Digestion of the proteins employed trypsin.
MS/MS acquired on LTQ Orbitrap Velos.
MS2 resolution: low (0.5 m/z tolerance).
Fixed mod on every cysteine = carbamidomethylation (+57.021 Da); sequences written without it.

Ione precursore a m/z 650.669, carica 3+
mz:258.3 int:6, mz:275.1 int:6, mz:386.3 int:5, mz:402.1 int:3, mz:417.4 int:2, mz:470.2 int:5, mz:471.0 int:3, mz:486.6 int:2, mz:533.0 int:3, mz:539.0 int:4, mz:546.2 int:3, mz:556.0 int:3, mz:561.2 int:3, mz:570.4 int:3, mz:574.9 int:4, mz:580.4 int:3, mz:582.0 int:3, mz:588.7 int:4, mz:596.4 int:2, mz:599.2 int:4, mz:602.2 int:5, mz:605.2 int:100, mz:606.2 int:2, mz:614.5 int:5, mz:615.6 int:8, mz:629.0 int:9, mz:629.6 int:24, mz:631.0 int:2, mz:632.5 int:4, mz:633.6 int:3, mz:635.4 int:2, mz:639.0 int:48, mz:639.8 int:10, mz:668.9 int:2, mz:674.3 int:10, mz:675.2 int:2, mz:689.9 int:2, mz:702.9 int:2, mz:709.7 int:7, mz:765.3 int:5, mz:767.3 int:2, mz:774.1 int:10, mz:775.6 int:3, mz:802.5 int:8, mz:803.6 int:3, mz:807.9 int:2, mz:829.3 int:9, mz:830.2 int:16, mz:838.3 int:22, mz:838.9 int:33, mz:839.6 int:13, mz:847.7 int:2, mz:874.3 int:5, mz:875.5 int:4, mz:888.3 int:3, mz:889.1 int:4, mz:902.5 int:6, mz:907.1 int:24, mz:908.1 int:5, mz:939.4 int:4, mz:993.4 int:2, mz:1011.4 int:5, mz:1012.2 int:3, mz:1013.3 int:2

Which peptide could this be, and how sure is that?
HHEEEIVHHKKEIER
Match probability: 0.99

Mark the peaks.
b2 at 275.1 | y8++ at 539.0 | y4 at 546.2 | b9++ at 574.9 | y14+++ at 605.2 | b10-H2O++ at 629.6 | b10++ at 639.0 | y5 at 674.3 | y5 13C at 675.2 | y12++ at 774.1 | y6 at 802.5 | y6 13C at 803.6 | y13++ at 838.9 | b7 at 874.3 | y14++ at 907.1 | y7 at 939.4 | b8-H2O at 993.4 | b8 at 1011.4 | b8 13C at 1012.2

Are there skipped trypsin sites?
Yes; the enzyme missed 2, after K10 and K11.

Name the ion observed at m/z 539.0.
The signal at m/z 539.0 is annotated y8++: the last 8 residues (HHKKEIER), charge 2+.

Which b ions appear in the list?
b2, b7, b8, b9 and b10.